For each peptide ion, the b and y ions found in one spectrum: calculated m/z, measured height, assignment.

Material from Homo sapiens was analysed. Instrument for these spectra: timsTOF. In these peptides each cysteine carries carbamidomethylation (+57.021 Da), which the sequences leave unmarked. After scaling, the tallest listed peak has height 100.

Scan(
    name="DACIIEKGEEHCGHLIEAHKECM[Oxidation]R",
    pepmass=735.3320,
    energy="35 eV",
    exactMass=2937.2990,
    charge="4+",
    MZ=[347.102, 460.186, 611.228, 739.323, 748.858, 828.874, 830.408, 876.381, 897.403, 1054.957, 1183.525],
    abundance=[20, 10, 100, 41, 81, 59, 66, 25, 95, 65, 68],
    ion=["b3", "b4", "y4", "y5", "y12^2", "y13^2", "b7", "y6", "y14^2", "y17^2", "y19^2"]
)

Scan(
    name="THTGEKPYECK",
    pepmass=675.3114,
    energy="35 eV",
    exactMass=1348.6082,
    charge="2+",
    MZ=[239.114, 307.143, 340.162, 397.183, 526.226, 599.249, 654.321, 696.302, 824.397, 914.437, 1010.461, 1043.479, 1111.509],
    abundance=[69, 33, 37, 41, 61, 23, 61, 100, 6, 12, 43, 40, 26],
    ion=["b2", "y2", "b3", "b4", "b5", "y4", "b6", "y5", "y6", "b8", "y8", "b9", "y9"]
)

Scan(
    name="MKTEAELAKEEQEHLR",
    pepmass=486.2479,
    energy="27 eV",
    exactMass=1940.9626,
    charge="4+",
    MZ=[288.203, 341.685, 406.206, 425.262, 490.233, 534.775, 554.305, 561.270, 570.294, 626.836, 630.811, 682.363, 690.313, 691.357, 726.876, 791.397, 811.406, 841.921, 940.448, 1068.543],
    abundance=[62, 71, 52, 82, 33, 51, 20, 17, 71, 100, 52, 61, 43, 58, 46, 36, 36, 20, 17, 35],
    ion=["y2", "y5^2", "y6^2", "y3", "b4", "y8^2", "y4", "b5", "y9^2", "y10^2", "b11^2", "y5", "b6", "y11^2", "y12^2", "y13^2", "y6", "y14^2", "y7", "y8"]
)

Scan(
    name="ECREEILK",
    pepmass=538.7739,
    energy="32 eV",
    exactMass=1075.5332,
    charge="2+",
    MZ=[260.197, 290.081, 373.281, 446.182, 502.324, 575.224, 631.366, 704.267, 787.467, 817.351, 930.435, 947.498],
    abundance=[7, 8, 12, 12, 6, 9, 4, 100, 5, 46, 29, 5],
    ion=["y2", "b2", "y3", "b3", "y4", "b4", "y5", "b5", "y6", "b6", "b7", "y7"]
)

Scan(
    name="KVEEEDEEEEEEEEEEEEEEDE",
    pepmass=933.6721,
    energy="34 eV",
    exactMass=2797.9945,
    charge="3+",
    MZ=[263.087, 392.130, 521.173, 650.215, 752.794, 779.258, 859.368, 881.837, 908.300, 1010.879, 1037.343, 1075.401, 1139.922, 1166.385, 1204.443, 1268.964, 1295.428],
    abundance=[29, 87, 46, 96, 56, 22, 16, 50, 38, 45, 38, 13, 62, 25, 100, 95, 16],
    ion=["y2", "y3", "y4", "y5", "b12^2", "y6", "b7", "b14^2", "y7", "b16^2", "y8", "b17^2", "b18^2", "y9", "b19^2", "b20^2", "y10"]
)

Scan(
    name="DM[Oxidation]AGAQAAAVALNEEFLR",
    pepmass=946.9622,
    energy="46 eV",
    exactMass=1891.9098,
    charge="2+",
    MZ=[288.203, 334.107, 391.128, 435.271, 462.165, 590.224, 661.261, 693.357, 732.298, 803.335, 807.400, 902.404, 920.484, 973.441, 991.521, 1090.589, 1161.626, 1232.663, 1303.700, 1431.759],
    abundance=[73, 100, 97, 73, 86, 70, 77, 91, 15, 43, 40, 59, 26, 53, 49, 85, 52, 48, 41, 57],
    ion=["y2", "b3", "b4", "y3", "b5", "b6", "b7", "y5", "b8", "b9", "y6", "b10", "y7", "b11", "y8", "y9", "y10", "y11", "y12", "y13"]
)

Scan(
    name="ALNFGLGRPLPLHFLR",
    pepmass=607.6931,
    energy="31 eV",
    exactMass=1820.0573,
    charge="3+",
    MZ=[299.171, 435.271, 520.306, 572.330, 659.909, 688.420, 761.954, 767.438, 782.467, 818.975, 992.604],
    abundance=[58, 35, 58, 17, 65, 64, 100, 47, 30, 38, 12],
    ion=["b3", "y3", "b10^2", "y4", "y11^2", "y12^2", "y13^2", "b14^2", "y6", "y14^2", "y8"]
)

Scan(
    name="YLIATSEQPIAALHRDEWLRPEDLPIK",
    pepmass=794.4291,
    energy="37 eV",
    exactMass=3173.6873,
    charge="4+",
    MZ=[277.155, 390.239, 461.276, 470.334, 484.282, 562.324, 633.864, 698.385, 811.456, 833.949, 902.479, 906.457, 967.557, 994.539, 1086.600, 1116.594, 1135.126, 1199.156, 1307.193, 1357.717],
    abundance=[100, 61, 48, 70, 16, 20, 79, 16, 25, 44, 50, 75, 71, 37, 31, 36, 49, 84, 70, 58],
    ion=["b2", "b3", "b4", "y4", "y8^2", "b5", "y10^2", "y11^2", "y7", "y13^2", "y14^2", "b8", "y8", "y16^2", "y18^2", "b10", "y19^2", "y20^2", "y22^2", "y23^2"]
)

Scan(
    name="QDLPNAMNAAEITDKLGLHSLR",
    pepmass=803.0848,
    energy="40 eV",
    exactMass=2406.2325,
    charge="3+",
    MZ=[244.093, 357.177, 375.235, 462.293, 512.294, 519.806, 625.378, 626.872, 639.310, 682.399, 762.431, 770.350, 795.484, 819.452, 884.393, 884.972, 920.491, 923.578, 977.512, 1026.039, 1038.605, 1139.653, 1381.780, 1452.817],
    abundance=[36, 57, 100, 48, 15, 31, 6, 65, 31, 38, 34, 34, 12, 17, 28, 41, 39, 14, 42, 89, 22, 11, 19, 22],
    ion=["b2", "b3", "y3", "y8^2", "y4", "y9^2", "y5", "y11^2", "b6", "y6", "y14^2", "b7", "y7", "y15^2", "b8", "y16^2", "y17^2", "y8", "y18^2", "y19^2", "y9", "y10", "y12", "y13"]
)

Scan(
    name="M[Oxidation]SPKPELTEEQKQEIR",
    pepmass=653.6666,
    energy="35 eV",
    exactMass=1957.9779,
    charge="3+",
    MZ=[288.203, 465.754, 545.304, 580.799, 673.399, 686.318, 750.389, 799.402, 814.436, 862.963, 900.450, 1029.492, 1059.543, 1158.535, 1160.591],
    abundance=[70, 87, 100, 21, 61, 57, 53, 33, 50, 47, 47, 42, 30, 64, 74],
    ion=["y2", "y7^2", "y4", "y9^2", "y5", "b6", "y12^2", "b7", "y13^2", "y14^2", "b8", "b9", "y8", "b10", "y9"]
)

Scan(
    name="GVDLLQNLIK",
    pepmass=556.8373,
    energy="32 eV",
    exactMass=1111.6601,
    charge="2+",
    MZ=[272.124, 385.208, 615.382, 728.466, 740.394, 841.551, 956.578],
    abundance=[40, 84, 67, 92, 100, 40, 68],
    ion=["b3", "b4", "y5", "y6", "b7", "y7", "y8"]
)

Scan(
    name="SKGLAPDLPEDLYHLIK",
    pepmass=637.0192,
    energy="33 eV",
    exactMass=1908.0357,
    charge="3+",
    MZ=[260.197, 457.277, 510.340, 554.330, 564.308, 620.850, 669.357, 673.403, 700.359, 726.890, 768.888, 782.441, 786.487, 847.462, 901.514, 1030.557, 1127.609],
    abundance=[65, 100, 27, 48, 78, 45, 69, 47, 28, 30, 48, 22, 27, 43, 38, 27, 24],
    ion=["y2", "b5", "y4", "b6", "y9^2", "y10^2", "b7", "y5", "b13^2", "y12^2", "b14^2", "b8", "y6", "y15^2", "y7", "y8", "y9"]
)